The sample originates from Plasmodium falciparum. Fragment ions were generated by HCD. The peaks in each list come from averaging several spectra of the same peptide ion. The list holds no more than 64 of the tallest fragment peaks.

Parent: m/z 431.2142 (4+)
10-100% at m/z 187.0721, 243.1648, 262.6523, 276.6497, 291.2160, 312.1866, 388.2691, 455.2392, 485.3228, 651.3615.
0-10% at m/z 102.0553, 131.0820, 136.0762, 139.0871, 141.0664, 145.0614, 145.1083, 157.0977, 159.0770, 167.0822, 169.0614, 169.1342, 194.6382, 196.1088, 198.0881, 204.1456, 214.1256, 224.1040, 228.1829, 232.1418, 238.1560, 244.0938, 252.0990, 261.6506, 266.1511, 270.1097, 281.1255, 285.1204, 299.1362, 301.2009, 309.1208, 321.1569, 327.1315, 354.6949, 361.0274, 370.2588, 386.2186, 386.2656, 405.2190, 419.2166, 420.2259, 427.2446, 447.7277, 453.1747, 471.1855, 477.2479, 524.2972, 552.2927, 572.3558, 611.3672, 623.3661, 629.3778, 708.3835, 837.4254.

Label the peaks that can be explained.
y1 +K[iTRAQ4plex] = 291.2160; y2 +P = 388.2691; y2++ = 194.6382; y3 +P = 485.3228; y3++ = 243.1648; y4 +S = 572.3558; y5 +G = 629.3778; b1 +[iTRAQ4plex]-S = 232.1418; b3 +PG = 386.2186; y2-H2O = 370.2588; y5-H2O = 611.3672; b4-H3PO4 = 455.2392; b5-H3PO4 = 552.2927; b6-H3PO4 = 651.3615; b7-H3PO4 = 708.3835; b8-H3PO4 = 837.4254; a1 = 204.1456; a2 = 301.2009; GT-CO internal = 131.0820; GT-H2O internal = 141.0664; GS internal = 145.0614; VG internal = 157.0977; GT internal = 159.0770; GE-H2O internal = 169.0614; GE internal = 187.0721; GEG internal = 244.0938; E immonium = 102.0553; cleaved tag = 145.1083

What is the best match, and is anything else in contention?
{"[iTRAQ4plex]-SPGS[Phospho]PVGEGTGSPPK[iTRAQ4plex]": "secure, 99%"}

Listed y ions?
y1, y2, y3, y4 and y5.

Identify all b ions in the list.
b1 and b3.